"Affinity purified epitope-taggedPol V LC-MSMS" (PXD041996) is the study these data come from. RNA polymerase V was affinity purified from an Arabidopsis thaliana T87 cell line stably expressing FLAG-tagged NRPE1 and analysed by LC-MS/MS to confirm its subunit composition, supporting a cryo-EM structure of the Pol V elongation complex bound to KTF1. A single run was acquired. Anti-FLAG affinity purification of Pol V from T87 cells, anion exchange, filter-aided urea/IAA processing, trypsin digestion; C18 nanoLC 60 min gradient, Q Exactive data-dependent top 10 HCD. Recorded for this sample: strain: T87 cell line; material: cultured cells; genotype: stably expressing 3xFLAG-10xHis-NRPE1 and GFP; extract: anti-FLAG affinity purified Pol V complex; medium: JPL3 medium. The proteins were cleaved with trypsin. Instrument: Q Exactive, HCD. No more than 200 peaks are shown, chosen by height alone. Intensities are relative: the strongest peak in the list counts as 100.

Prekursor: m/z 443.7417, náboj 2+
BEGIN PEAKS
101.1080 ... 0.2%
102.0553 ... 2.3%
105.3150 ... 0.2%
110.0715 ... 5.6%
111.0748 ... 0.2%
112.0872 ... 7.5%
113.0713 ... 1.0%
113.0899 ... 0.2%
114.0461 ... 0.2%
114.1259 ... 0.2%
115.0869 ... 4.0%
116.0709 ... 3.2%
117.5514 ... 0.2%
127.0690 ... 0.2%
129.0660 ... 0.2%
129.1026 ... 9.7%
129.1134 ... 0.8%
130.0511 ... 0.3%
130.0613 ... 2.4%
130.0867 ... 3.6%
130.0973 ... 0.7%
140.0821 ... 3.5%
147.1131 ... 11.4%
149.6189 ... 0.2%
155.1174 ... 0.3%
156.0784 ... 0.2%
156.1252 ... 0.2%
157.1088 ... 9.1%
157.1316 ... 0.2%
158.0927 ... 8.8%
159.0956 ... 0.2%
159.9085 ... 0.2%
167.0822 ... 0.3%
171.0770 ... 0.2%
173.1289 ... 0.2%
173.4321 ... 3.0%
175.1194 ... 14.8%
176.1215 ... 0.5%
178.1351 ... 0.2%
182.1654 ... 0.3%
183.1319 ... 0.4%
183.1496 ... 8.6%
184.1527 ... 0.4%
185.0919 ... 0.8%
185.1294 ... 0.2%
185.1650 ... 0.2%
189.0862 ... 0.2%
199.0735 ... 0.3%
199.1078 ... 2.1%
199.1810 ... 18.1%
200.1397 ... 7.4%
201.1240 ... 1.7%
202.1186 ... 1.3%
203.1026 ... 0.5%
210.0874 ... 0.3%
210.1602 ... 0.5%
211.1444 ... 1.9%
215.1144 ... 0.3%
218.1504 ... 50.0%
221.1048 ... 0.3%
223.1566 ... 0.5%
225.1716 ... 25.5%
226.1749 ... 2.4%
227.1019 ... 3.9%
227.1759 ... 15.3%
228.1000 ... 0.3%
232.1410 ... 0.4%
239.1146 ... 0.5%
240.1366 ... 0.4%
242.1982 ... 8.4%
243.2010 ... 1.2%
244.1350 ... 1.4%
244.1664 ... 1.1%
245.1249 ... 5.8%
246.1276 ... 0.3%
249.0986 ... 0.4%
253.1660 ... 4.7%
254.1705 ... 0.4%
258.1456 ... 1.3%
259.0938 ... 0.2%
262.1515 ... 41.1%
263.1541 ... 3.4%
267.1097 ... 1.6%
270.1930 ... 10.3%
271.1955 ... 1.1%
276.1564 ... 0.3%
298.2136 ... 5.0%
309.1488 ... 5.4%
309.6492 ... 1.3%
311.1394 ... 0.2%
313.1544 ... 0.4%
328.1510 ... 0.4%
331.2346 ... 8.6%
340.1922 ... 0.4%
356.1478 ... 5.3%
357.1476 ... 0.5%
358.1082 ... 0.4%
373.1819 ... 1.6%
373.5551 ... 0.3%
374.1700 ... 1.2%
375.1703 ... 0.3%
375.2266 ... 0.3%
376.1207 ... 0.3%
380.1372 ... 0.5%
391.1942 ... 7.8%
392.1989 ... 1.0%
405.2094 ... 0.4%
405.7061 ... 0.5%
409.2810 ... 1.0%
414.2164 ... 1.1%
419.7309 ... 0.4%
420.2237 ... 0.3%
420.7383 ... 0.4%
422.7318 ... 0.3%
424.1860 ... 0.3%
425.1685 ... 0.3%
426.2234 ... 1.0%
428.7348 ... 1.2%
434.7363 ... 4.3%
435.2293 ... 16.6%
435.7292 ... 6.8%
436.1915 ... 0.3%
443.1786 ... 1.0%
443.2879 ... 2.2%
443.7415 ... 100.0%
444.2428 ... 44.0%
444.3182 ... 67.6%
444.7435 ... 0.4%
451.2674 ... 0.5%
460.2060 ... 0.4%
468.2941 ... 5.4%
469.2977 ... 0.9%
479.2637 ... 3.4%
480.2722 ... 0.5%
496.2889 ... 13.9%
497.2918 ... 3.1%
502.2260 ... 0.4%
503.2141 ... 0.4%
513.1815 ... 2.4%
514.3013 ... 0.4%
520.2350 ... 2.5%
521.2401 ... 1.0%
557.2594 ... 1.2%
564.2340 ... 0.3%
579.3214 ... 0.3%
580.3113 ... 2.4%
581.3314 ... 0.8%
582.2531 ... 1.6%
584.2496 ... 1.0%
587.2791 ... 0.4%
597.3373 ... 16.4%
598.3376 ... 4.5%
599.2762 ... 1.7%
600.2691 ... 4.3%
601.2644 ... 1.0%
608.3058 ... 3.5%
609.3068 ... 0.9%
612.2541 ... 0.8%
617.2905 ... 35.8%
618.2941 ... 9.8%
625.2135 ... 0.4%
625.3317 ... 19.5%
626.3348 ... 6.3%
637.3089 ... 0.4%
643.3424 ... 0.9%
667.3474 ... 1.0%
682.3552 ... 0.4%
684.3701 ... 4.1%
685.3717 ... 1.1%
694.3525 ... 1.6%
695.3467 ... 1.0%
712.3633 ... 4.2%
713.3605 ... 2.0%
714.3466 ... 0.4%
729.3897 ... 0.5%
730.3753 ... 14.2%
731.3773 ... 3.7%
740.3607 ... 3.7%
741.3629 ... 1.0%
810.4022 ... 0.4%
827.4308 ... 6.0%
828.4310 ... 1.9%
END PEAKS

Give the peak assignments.
175.12  y1
262.15  y2
391.19  y3
520.24  y4
617.29  y5
309.15  y5^2+
730.38  y6
270.19  b2
496.29  b4
625.33  b5
712.36  b6
157.11  y1-18
158.09  y1-17
245.12  y2-17
373.18  y3-18
374.17  y3-17
502.23  y4-18
503.21  y4-17
599.28  y5-18
600.27  y5-17
253.17  b2-17
479.26  b4-17
240.14  b4-17^2+
608.31  b5-17
694.35  b6-18
129.11  a1
242.20  a2
468.29  a4
597.34  a5
684.37  a6
434.74  prec-18^2+
435.23  prec-17^2+
443.74  prec^2+
183.15  IP-28 internal
199.11  PE-28 internal
211.14  IP internal
227.10  PE internal
259.09  EE internal
356.15  PEE internal
443.18  PEES internal
102.06  immonium E
112.09  immonium R-17
113.09  immonium R-17 13C
159.10  y1-17 13C
176.12  y1 13C
184.15  IP-28 internal 13C
243.20  a2 13C
246.13  y2-17 13C
254.17  b2-17 13C
263.15  y2 13C
271.20  b2 13C
309.65  y5^2+ 13C
357.15  PEE internal 13C
375.17  y3-17 13C
392.20  y3 13C
435.73  prec-17^2+ 13C
444.24  prec^2+ 13C
444.74  prec^2+ 13C2
469.30  a4 13C
497.29  b4 13C
521.24  y4 13C
598.34  a5 13C
609.31  b5-17 13C
618.29  y5 13C
626.33  b5 13C
685.37  a6 13C
713.36  b6 13C
731.38  y6 13C

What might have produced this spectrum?
RIPEESR
How sure: 99%
Other candidates: none found

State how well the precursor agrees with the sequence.
Theoretical m/z = 443.7407, thus error = +2.3 ppm.